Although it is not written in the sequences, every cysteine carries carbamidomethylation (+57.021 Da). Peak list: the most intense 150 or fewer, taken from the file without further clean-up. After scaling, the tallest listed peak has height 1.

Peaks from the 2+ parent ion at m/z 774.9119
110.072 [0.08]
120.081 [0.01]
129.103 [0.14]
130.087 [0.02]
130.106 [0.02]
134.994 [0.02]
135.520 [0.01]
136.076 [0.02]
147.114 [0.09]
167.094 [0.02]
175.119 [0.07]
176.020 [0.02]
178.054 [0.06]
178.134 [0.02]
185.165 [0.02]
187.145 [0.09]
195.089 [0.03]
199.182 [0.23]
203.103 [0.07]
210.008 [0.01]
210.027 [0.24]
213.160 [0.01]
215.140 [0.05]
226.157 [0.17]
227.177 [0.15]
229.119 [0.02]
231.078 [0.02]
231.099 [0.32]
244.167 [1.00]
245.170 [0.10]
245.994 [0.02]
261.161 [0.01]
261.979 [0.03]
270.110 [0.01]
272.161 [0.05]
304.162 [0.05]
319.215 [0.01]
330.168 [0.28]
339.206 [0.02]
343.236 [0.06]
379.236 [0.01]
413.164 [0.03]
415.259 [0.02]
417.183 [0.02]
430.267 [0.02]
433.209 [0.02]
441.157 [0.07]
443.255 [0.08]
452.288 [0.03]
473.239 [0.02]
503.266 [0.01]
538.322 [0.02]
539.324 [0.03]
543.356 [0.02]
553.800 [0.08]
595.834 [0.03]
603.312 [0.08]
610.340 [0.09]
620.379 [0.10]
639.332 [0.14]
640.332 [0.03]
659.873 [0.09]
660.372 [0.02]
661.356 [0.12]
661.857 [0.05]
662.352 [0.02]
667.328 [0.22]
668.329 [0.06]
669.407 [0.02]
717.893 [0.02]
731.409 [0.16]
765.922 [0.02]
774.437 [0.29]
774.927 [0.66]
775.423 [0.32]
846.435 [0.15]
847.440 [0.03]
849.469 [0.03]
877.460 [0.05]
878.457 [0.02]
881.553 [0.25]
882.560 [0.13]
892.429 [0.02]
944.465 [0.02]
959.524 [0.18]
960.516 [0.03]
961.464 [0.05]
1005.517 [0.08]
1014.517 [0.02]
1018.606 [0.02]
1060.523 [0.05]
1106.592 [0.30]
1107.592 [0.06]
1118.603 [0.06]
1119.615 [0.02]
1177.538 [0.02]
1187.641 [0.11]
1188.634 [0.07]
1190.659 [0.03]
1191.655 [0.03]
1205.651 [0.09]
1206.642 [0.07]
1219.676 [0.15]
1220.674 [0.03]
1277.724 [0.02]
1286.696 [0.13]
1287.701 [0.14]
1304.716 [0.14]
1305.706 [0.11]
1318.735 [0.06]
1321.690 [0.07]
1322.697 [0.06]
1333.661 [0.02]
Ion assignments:
m/z 175.119: y(1) +R
m/z 304.162: y(2) +E
m/z 433.209: y(3) +E
m/z 603.312: y(5) +GL
m/z 731.409: y(6) +K
m/z 846.435: y(7) +D
m/z 959.524: y(8) +L
m/z 1106.592: y(9) +F
m/z 553.800: y(9) 2+
m/z 1219.676: y(10) +L
m/z 610.340: y(10) 2+
m/z 1318.735: y(11) +V
m/z 659.873: y(11) 2+
m/z 231.099: b(2) +TE
m/z 330.168: b(3) +V
m/z 443.255: b(4) +L
m/z 203.103: a(2)
m/z 415.259: a(4)
m/z 765.922: precursor-H2O 2+
m/z 774.927: precursor 2+
m/z 120.081: imm F
m/z 660.372: y(11) 2+ M+1
m/z 775.423: precursor 2+ M+1
m/z 847.440: y(7) M+1
m/z 1107.592: y(9) M+1
m/z 1220.674: y(10) M+1
Candidate peptides:
- TEVLFLDKGLEER (90%)
Mods: none
Chemical formula: C69H113N17O23
Precursor mass error: -6.6 ppm
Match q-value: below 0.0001
Residues the ladder does not order: T1-E2, G9-L10
Another precursor seems to contribute: LIMDGHPIQLSVPK (2+, m/z 774.43): y(1) 147.114, b(2) 227.177, y(2) 244.167, y(3) 343.236, y(4) 430.267, y(5) 543.356, b(6) 667.328, b(8) 877.460, y(8) 881.553, b(9) 1005.517, y(9) 1018.606, b(10) 1118.603, y(11) 1190.659, b(12) 1304.716

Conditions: Proteolysis: trypsin. Spectrometer: Q Exactive.